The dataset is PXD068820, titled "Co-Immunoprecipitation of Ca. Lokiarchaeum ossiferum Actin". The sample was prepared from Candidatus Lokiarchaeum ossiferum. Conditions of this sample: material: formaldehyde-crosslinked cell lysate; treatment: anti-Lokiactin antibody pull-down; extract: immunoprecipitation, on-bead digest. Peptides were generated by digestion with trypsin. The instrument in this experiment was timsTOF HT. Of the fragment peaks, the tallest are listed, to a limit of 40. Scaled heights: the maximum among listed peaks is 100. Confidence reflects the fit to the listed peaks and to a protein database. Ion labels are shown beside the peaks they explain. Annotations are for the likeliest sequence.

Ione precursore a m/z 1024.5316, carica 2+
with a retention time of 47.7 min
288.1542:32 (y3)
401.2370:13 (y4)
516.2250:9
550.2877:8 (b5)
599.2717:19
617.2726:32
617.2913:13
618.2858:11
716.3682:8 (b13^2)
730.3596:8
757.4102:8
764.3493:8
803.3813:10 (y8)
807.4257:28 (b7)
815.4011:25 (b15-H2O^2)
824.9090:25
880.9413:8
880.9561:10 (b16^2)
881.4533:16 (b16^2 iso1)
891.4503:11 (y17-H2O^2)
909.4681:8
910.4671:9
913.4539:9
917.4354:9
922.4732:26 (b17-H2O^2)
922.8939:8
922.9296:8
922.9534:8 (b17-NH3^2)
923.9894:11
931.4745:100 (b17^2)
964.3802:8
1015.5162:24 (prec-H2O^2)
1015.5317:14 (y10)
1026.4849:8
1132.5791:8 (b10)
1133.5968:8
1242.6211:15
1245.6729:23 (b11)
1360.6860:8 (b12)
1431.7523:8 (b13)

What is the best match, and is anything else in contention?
{"TFTVTEKPEVIDASELTPA": "99%"}

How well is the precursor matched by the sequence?
The calculated m/z is 1024.5253, so the error is +6.1 ppm.